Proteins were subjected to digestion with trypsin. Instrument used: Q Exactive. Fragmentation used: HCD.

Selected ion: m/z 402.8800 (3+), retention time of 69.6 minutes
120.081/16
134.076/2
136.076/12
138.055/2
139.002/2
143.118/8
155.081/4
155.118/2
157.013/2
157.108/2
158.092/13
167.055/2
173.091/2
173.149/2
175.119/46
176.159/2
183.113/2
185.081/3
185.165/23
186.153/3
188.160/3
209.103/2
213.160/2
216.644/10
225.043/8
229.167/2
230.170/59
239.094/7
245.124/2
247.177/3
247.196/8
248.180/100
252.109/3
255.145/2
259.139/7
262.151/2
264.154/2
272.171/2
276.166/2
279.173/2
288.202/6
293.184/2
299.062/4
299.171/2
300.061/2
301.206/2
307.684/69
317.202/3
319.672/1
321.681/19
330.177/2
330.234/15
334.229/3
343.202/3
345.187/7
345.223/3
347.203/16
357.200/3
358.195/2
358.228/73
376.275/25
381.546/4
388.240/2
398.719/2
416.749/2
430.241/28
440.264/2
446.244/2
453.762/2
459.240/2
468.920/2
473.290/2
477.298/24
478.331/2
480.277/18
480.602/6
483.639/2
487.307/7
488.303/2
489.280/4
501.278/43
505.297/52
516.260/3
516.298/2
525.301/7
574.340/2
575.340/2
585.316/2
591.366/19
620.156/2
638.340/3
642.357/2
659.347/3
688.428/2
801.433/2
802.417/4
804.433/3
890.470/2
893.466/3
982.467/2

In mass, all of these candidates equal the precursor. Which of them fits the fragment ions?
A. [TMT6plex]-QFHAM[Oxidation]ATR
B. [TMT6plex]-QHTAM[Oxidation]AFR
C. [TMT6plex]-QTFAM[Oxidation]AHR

Chosen: A ([TMT6plex]-QFHAM[Oxidation]ATR).

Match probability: 99%
Identified fragments: 120.081 imm. F, 157.108 y1-H2O, 158.092 y1-NH3, 175.119 y1, 230.170 tag ion, 259.139 y2-NH3, 276.166 y2, 321.681 b3²⁺, 330.177 y3-NH3, 330.234 a1, 347.203 y3, 357.200 b4²⁺, 358.228 b1, 381.546 precursor-CH4SO³⁺, 430.241 y4-CH4SO, 477.298 a2, 501.278 y5-CH4SO, 505.297 b2, 638.340 y6-CH4SO, 642.357 b3